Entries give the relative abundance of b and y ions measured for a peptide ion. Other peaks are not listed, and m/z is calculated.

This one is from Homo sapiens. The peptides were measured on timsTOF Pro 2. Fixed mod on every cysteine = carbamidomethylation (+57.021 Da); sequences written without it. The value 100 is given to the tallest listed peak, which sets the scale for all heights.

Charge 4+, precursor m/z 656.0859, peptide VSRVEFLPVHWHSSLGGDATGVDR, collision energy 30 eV
BEGIN PEAKS
960.474   79.1 [y10]
895.932   82.1 [y17++]
847.406   32.8 [y16++]
831.472   16.4 [b7]
831.431   100.0 [b14++]
790.369   41.8 [y8]
718.388   17.9 [b6]
618.321   35.8 [y6]
547.283   74.6 [y5]
514.300   83.6 [b9++]
446.236   52.2 [y4]
290.146   59.7 [y2]
END PEAKS

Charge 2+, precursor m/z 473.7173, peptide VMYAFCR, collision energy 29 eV
BEGIN PEAKS
847.359   33.8 [y6]
716.318   100.0 [y5]
553.255   27.4 [y4]
482.218   27.4 [y3]
394.180   30.6 [b3]
335.150   14.0 [y2]
231.116   14.6 [b2]
END PEAKS

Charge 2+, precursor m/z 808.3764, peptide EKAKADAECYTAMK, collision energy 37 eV
BEGIN PEAKS
1358.608   90.5 [y12]
1287.571   14.9 [y11]
1166.515   48.7 [b10]
1159.476   50.0 [y10]
973.412   13.5 [y8]
843.421   71.6 [b8]
773.332   100.0 [y6]
714.378   98.6 [b7]
643.341   77.1 [b6]
528.314   45.9 [b5]
457.277   50.0 [b4]
450.238   14.9 [y4]
329.182   13.5 [b3]
278.153   60.8 [y2]
END PEAKS

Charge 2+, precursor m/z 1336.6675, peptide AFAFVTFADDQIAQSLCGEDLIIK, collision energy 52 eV
BEGIN PEAKS
1525.732   37.6 [b14]
1346.698   22.0 [y12]
1326.636   44.0 [b12]
1213.552   9.2 [b11]
947.487   11.9 [y8]
787.456   53.2 [y7]
784.403   12.8 [b7]
437.218   28.4 [b4]
373.281   100.0 [y3]
END PEAKS

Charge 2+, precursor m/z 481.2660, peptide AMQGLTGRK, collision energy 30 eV
BEGIN PEAKS
759.447   48.0 [y7]
631.389   100.0 [y6]
574.367   26.6 [y5]
501.249   22.0 [b5]
461.283   27.2 [y4]
388.165   42.8 [b4]
360.235   6.4 [y3]
331.143   26.0 [b3]
END PEAKS

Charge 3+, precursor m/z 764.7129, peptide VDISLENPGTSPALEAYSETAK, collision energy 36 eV
BEGIN PEAKS
1521.743   16.5 [y15]
1266.621   20.5 [y12]
1179.589   31.5 [y11]
1113.542   18.9 [b11]
1082.536   39.4 [y10]
1011.499   8.7 [y9]
898.415   100.0 [y8]
882.918   19.7 [y17++]
771.388   37.0 [b7]
769.373   43.3 [y7]
761.375   41.7 [y15++]
698.336   45.7 [y6]
657.345   21.3 [b6]
633.814   16.5 [y12++]
590.298   63.8 [y11++]
535.272   29.1 [y5]
528.303   33.9 [b5]
506.253   23.6 [y9++]
415.219   16.5 [b4]
328.187   56.7 [b3]
319.198   7.9 [y3]
215.103   78.8 [b2]
END PEAKS

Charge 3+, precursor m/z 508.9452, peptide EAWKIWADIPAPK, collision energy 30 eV
BEGIN PEAKS
1010.567   20.8 [y9]
897.483   34.4 [y8]
711.404   22.4 [y7]
640.366   32.0 [y6]
525.340   38.4 [y5]
500.748   28.0 [b8++]
412.255   100.0 [y4]
315.203   64.0 [y3]
244.166   64.8 [y2]
END PEAKS

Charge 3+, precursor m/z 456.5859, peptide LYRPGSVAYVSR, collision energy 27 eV
BEGIN PEAKS
935.495   6.1 [y9]
844.468   39.2 [b8]
838.442   44.2 [y8]
781.420   11.6 [y7]
773.430   33.7 [b7]
694.388   35.9 [y6]
674.362   70.2 [b6]
627.833   47.5 [y11++]
597.319   27.1 [b11++]
595.320   59.7 [y5]
587.330   22.1 [b5]
546.301   38.7 [y10++]
524.283   100.0 [y4]
468.251   13.8 [y9++]
433.256   23.8 [b3]
387.219   32.1 [b7++]
361.219   40.3 [y3]
337.685   14.4 [b6++]
262.645   22.7 [y4++]
262.151   29.8 [y2]
END PEAKS

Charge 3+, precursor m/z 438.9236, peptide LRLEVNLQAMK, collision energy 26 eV
BEGIN PEAKS
838.515   51.7 [b7]
725.430   79.1 [b6]
704.376   43.9 [y6]
611.388   41.7 [b5]
601.340   23.1 [y10++]
590.333   51.7 [y5]
512.319   73.6 [b4]
477.249   24.2 [y4]
383.277   11.0 [b3]
349.190   100.0 [y3]
278.153   28.6 [y2]
270.192   76.9 [b2]
END PEAKS

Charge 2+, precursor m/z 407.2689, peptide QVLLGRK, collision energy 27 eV
BEGIN PEAKS
685.472   20.0 [y6]
586.404   100.0 [y5]
511.324   35.2 [b5]
473.319   48.6 [y4]
360.235   20.0 [y3]
END PEAKS

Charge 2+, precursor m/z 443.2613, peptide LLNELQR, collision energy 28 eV
BEGIN PEAKS
772.431   69.9 [y6]
659.347   100.0 [y5]
545.304   36.6 [y4]
416.262   39.2 [y3]
341.218   33.3 [b3]
303.178   45.8 [y2]
END PEAKS

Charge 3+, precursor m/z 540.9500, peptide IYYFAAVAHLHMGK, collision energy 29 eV
BEGIN PEAKS
1181.625   23.2 [y11]
1034.556   43.2 [y10]
963.519   40.0 [y9]
892.482   10.5 [y8]
793.414   62.1 [y7]
722.377   12.6 [y6]
672.848   51.6 [y12++]
591.316   12.6 [y11++]
585.318   32.6 [y5]
517.782   51.6 [y10++]
472.234   22.1 [y4]
335.175   46.3 [y3]
204.134   100.0 [y2]
END PEAKS

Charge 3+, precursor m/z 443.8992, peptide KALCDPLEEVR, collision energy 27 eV
BEGIN PEAKS
798.418   8.6 [b7]
742.409   31.2 [y6]
685.334   30.5 [b6]
645.357   44.5 [y5]
588.281   7.8 [b5]
532.273   100.0 [y4]
473.254   18.0 [b4]
403.230   18.0 [y3]
294.644   28.1 [b5++]
274.187   37.5 [y2]
END PEAKS